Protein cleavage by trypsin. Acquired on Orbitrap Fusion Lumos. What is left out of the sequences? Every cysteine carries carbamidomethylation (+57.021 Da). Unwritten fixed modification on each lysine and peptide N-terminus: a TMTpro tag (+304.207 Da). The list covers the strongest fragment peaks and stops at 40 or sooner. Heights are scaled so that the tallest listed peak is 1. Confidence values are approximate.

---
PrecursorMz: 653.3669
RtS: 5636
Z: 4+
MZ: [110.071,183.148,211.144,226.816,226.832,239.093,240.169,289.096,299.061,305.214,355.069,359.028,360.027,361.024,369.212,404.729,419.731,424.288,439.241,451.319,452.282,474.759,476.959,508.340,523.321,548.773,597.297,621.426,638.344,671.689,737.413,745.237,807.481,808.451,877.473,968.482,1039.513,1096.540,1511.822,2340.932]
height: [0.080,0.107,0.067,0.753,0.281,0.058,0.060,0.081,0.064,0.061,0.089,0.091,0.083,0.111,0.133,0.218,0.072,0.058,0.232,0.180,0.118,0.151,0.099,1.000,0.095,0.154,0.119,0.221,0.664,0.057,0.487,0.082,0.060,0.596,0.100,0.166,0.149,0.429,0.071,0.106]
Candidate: FADVACAGPLLAAELDALGK 0.99
PTMs: only the fixed ones
Molecular formula: C105[13C]14H194N24[15N]4O34S
Calculated mass: 2609.4384 Da
Intensity explained: 58%
Order taken from the database: P9-L15, D16-A17
Marked peaks: 451.319 (y1+), 508.340 (y2+), 621.426 (y3+), 807.481 (y5+), 452.282 (b1+), 523.321 (b2+), 638.344 (b3+), 737.413 (b4+), 808.451 (b5+), 968.482 (b6+), 1039.513 (b7+), 1096.540 (b8+), 424.288 (a1+), 183.148 (internal-PL-CO), 211.144 (internal-PL), 289.096 (internal-CAG), 305.214 (whole tag)